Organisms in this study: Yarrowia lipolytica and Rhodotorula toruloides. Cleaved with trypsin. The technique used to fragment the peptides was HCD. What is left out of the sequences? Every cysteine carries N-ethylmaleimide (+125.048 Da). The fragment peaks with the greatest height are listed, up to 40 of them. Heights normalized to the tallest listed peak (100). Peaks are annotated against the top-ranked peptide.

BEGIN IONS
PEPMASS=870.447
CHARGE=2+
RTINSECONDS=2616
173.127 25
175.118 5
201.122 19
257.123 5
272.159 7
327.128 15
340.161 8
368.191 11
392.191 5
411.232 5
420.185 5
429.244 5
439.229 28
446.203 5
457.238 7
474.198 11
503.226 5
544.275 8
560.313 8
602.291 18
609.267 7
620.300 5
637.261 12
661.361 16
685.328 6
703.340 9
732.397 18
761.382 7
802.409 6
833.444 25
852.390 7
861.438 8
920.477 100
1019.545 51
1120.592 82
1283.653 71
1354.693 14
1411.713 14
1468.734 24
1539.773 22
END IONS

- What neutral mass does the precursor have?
  The m/z less the proton mass (1.00728), all multiplied by 2, is 1738.879 Da.

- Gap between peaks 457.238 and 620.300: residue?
  For a gap of 163.062, the match is tyrosine (Y), with residue mass 163.063.

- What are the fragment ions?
  175.118  y1 +R
560.313  y5
661.361  y6 +T
732.397  y7 +A
833.444  y8 +T
920.477  y9 +S
1019.545  y10 +V
1120.592  y11 +T
1283.653  y12 +Y
1354.693  y13 +A
1411.713  y14 +G
1468.734  y15 +G
1539.773  y16 +A
201.122  b2 +TV
272.159  b3 +A
457.238  b6 +GGA
620.300  b7 +Y
761.382  y16-H2O++
368.191  b5-H2O
439.229  b6-H2O
602.291  b7-H2O
703.340  b8-H2O
802.409  b9-H2O
173.127  a2
429.244  a6
861.438  precursor-H2O++
257.123  AGGA internal

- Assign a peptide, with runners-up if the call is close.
  TVAGGAYTVSTATANTVR - 99%

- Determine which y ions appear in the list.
  y1, y5, y6, y7, y8, y9, y10, y11, y12, y13, y14, y15 and y16.

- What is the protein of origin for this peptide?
  60S ribosomal protein L43 (YALI1_E41061g, A0A1D8NL84, Yarrowia lipolytica), residues 64 to 81 (not unique: other genes encoding it, 1).

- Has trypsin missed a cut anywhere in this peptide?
  Zero missed sites.